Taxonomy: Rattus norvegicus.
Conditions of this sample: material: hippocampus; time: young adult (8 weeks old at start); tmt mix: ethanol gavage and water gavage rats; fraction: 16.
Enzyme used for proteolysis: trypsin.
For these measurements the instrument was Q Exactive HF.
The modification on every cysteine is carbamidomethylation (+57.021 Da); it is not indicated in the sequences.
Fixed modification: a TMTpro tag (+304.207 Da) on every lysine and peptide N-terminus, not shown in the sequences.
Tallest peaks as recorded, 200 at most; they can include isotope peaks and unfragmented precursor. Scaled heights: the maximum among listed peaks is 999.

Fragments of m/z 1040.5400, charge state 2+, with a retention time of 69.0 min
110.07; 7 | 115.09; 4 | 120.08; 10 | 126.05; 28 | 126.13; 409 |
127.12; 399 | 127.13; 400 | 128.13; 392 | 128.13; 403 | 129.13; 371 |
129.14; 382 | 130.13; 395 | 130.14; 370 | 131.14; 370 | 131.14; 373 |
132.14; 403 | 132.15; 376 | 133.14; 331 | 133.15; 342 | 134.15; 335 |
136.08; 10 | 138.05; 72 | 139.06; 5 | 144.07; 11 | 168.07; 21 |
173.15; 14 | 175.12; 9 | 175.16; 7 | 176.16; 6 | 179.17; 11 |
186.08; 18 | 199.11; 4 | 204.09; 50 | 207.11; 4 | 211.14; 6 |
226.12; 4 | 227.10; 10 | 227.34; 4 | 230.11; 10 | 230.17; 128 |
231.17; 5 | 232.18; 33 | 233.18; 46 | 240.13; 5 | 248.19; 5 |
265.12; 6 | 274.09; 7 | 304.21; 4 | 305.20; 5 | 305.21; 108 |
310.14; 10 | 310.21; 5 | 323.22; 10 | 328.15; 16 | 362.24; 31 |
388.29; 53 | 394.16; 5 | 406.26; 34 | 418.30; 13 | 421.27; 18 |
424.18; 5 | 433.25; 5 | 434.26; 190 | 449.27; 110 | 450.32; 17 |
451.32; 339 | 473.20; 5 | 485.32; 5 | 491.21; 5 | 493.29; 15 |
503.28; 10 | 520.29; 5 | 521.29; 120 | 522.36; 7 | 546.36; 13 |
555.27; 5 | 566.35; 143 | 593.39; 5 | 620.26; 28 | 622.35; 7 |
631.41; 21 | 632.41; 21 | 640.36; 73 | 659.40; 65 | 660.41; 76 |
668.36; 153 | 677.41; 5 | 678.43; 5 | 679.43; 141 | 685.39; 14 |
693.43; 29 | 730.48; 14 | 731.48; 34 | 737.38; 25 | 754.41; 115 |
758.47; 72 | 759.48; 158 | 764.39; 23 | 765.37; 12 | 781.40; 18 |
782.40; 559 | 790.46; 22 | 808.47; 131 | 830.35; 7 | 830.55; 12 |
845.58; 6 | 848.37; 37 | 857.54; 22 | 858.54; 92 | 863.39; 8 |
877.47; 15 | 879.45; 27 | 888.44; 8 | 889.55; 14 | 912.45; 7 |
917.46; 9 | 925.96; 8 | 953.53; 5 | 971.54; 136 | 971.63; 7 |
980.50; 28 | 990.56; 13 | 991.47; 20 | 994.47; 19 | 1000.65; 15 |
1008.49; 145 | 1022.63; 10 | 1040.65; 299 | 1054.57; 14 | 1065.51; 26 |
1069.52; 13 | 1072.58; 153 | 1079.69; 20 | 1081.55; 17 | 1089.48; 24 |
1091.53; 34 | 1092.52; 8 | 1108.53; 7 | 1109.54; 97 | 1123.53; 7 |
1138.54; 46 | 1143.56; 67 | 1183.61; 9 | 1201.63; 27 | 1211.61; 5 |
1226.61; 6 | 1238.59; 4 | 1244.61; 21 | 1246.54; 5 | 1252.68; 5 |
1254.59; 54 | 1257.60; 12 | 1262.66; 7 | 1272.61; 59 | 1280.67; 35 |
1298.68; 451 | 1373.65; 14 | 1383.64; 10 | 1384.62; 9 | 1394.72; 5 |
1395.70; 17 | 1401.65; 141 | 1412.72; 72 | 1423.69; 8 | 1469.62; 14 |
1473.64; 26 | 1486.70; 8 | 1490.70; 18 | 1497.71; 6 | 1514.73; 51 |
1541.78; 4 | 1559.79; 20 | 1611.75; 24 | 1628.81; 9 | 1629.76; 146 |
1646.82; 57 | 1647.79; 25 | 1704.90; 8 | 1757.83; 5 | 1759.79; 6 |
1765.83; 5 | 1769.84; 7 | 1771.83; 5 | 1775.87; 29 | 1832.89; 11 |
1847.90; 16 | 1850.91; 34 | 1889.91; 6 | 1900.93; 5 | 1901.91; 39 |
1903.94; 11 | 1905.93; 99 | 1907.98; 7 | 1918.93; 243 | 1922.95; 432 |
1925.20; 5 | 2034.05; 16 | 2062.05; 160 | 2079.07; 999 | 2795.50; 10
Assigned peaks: 120.08 -> imm. F, 126.13 -> reporter, 127.12 -> reporter, 127.13 -> reporter, 128.13 -> reporter, 128.13 -> reporter, 129.13 -> reporter, 129.14 -> reporter, 130.13 -> reporter, 130.14 -> reporter, 131.14 -> reporter, 131.14 -> reporter, 132.14 -> reporter, 132.15 -> reporter, 133.14 -> reporter, 133.15 -> reporter, 134.15 -> reporter, 136.08 -> imm. Y, 199.11 -> internal PE-CO, 227.10 -> internal PE, 265.12 -> internal TY, 305.21 -> tag ion, 310.14 -> internal PET-H2O, 328.15 -> internal PET, 394.16 -> internal ETY, 406.26 -> a1, 434.26 -> b1, 451.32 -> y1, 491.21 -> internal PETY, 493.29 -> a2, 503.28 -> b2-H2O, 521.29 -> b2, 566.35 -> y2, 620.26 -> internal PETYE, 640.36 -> a3, 668.36 -> b3, 679.43 -> y3, 754.41 -> a4, 764.39 -> b4-H2O, 765.37 -> b4-NH3, 782.40 -> b4, 790.46 -> y4-H2O, 808.47 -> y4, 879.45 -> b5, 953.53 -> y5-H2O, 971.54 -> y5, 980.50 -> a6, 991.47 -> b6-NH3, 1008.49 -> b6, 1054.57 -> y6-H2O, 1072.58 -> y6, 1081.55 -> a7, 1091.53 -> b7-H2O, 1092.52 -> b7-NH3, 1109.54 -> b7, 1183.61 -> y7-H2O, 1201.63 -> y7, 1244.61 -> a8, 1254.59 -> b8-H2O, 1272.61 -> b8, 1280.67 -> y8-H2O, 1298.68 -> y8, 1373.65 -> a9, 1383.64 -> b9-H2O, 1384.62 -> b9-NH3, 1394.72 -> y9-H2O, 1395.70 -> y9-NH3, 1401.65 -> b9, 1412.72 -> y9, 1497.71 -> b10-NH3, 1514.73 -> b10, 1541.78 -> y10-H2O, 1559.79 -> y10, 1611.75 -> b11-H2O, 1628.81 -> y11-H2O, 1629.76 -> b11, 1646.82 -> y11
Possible peptides:
1. ESFNPETYELDK: 0.99
Calculated monoisotopic mass: 2079.0657 Da
Precursor mass error: -0.1 ppm
Share of listed intensity explained: 69%
Cleavages seen: 11 of 11
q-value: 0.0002
Protein match: Selenide, water dikinase 1 (Sephs1, A6JLZ9)
Position in protein: 5-16
Species: Rattus norvegicus